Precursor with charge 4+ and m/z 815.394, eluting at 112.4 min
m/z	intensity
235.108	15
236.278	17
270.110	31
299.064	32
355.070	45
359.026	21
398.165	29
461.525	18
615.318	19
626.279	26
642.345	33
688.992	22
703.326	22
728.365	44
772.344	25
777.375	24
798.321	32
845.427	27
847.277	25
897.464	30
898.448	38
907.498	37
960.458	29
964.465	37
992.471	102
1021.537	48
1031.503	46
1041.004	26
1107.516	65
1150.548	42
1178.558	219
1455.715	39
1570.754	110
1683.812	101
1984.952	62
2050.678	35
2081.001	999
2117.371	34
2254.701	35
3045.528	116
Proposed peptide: FDGFVHSIGFAPGDQLDGDYVNAVTREGFK
Est. probability: 90%
Modifications: none; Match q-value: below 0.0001; Observed mass: 3257.547 Da; Order not fixed by the main ion series: F1-V5, S7-G9, G13-Q15, G18-D19, Y20-V21, A23-K30
Peak assignments:
235.108	15	a2
236.278	17	none
270.110	31	internal-PGD
299.064	32	none
355.070	45	none
359.026	21	none
398.165	29	internal-PGDQ
461.525	18	none
615.318	19	none
626.279	26	internal-PGDQLD
642.345	33	y11 2+
688.992	22	none
703.326	22	b6
728.365	44	y13 2+
772.344	25	b7-H2O
777.375	24	y14-NH3 2+
798.321	32	none
845.427	27	none
847.277	25	none
897.464	30	none
898.448	38	y25 3+
907.498	37	y8
960.458	29	b9
964.465	37	none
992.471	102	y18 2+
1021.537	48	y9
1031.503	46	none
1041.004	26	y19 2+
1107.516	65	b10
1150.548	42	none
1178.558	219	b11
1455.715	39	y13
1570.754	110	y14
1683.812	101	y15
1984.952	62	none
2050.678	35	none
2081.001	999	y19
2117.371	34	none
2254.701	35	none
3045.528	116	none

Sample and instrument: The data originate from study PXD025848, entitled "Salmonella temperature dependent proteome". The origin of the sample is Salmonella enterica subsp. enterica serovar Typhimurium str. 14028S. Proteins were subjected to digestion with trypsin. Instrument = Q Exactive.